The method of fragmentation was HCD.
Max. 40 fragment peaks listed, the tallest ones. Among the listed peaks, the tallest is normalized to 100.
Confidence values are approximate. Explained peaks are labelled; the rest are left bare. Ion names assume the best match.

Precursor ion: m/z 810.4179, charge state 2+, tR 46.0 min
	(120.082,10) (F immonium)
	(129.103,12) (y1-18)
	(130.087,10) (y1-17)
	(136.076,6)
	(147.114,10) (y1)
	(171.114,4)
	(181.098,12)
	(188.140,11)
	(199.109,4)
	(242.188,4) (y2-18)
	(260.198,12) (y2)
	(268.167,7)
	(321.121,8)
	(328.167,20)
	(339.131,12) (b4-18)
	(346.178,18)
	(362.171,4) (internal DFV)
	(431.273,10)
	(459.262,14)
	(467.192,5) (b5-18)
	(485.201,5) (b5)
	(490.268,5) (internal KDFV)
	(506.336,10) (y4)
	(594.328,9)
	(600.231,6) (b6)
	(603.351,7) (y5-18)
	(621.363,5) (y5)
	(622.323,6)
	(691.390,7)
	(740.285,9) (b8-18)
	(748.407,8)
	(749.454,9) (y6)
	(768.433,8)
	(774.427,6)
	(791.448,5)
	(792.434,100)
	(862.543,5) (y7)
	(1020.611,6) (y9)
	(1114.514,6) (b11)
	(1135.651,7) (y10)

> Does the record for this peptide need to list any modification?
Reportable modification: yes; cyclisation to pyroglutamate on the N-terminus.

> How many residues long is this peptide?
15 residues in total.

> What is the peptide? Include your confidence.
[Gln->pyro-Glu]-QGSTQDSAIKDFVLK, probability 99%

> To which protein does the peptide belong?
Protein disulfide-isomerase A4 (PDIA4, P13667), residues 377 to 391.

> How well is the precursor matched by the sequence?
Expected m/z 810.4174; deviation +0.6 ppm.